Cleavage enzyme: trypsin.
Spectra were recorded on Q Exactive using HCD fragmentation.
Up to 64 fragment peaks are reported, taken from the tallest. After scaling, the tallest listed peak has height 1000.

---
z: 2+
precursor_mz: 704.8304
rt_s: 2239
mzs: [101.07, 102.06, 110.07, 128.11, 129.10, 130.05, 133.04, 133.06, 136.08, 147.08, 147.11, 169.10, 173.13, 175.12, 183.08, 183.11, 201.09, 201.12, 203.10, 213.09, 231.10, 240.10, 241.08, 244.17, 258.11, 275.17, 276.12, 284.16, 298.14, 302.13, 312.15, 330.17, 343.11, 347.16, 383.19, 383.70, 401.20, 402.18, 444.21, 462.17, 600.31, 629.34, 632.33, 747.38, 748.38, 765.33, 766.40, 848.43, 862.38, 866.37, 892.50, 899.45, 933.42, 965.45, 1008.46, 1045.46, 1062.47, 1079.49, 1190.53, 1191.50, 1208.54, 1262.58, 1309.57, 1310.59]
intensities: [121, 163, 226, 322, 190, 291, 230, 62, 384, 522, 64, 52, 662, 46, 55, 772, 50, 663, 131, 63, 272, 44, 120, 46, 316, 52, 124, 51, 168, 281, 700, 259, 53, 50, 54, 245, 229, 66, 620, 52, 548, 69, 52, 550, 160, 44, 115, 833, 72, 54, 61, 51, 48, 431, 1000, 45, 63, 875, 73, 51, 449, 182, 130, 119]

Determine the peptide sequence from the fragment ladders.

The 2+ precursor ion, m/z 704.8304, has neutral mass 1407.646 Da.

The y ladder begins at 19.018 (water plus a proton) and is read from the C-terminus:
y1 147.08: +128.06 = Q
y2 276.12: +129.04 = E
y3 347.16: +71.04 = A
y4 444.21: +97.05 = P
y5 600.31: +156.10 = R
y6 747.38: +147.07 = F
y7 848.43: +101.05 = T
y8 1008.46: +160.03 = C(+57.02)
y9 1079.49: +71.03 = A
y10 1208.54: +129.05 = E
Step from the last y ion to MH+: 200.11 = a mass that would fit L/I + S, or T + V

b series, read from the N-terminus, beginning at a proton (1.007):
b2 201.12: +200.11 = a mass that would fit L/I + S, or T + V
b3 330.17: +129.05 = E
b4 401.20: +71.03 = A
b? 965.45: +564.25 = a stretch that the mass alone does not identify
b? 1262.58: +297.13 = a stretch that the mass alone does not identify
Last b ion to MH+ minus water: 128.06 = Q

So far the sequence reads <200.11>EAC[Carbamidomethyl]TFRPAEQ, with masses in place of the unread parts.

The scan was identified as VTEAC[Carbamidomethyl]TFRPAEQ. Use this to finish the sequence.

Gap 200.11 -> VT (200.116)
The peptide's calculated mass is 1407.645 Da.

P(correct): 99%
Annotated peaks:
* 1008.46 = y8
* 1079.49 = y9
* 848.43 = y7
* 183.11 = b2-H2O
* 312.15 = b3-H2O
* 201.12 = b2
* 173.13 = a2
* 444.21 = y4
* 747.38 = y6
* 600.31 = y5
* 147.08 = y1
* 1208.54 = y10
* 965.45 = b8
* 258.11 = y2-H2O
* 130.05 = y1-NH3
* 302.13 = int(TEA)
* 231.10 = int(TE)
* 330.17 = b3
* 133.04 = imm. C(cam)
* 401.20 = b4
* 1262.58 = b11
* 298.14 = int(PAE)
* 102.06 = imm. E
* 203.10 = int(TE-CO)
* 276.12 = y2
* 101.07 = imm. Q
* 1190.53 = y10-H2O
* 213.09 = int(TE-H2O)
* 1062.47 = y9-NH3
* 183.08 = int(EA-H2O)
* 383.19 = b4-H2O
* 169.10 = int(PA)
* 462.17 = int(TEAC[Carbamidomethyl])
* 1191.50 = y10-NH3
* 347.16 = y3
* 201.09 = int(EA)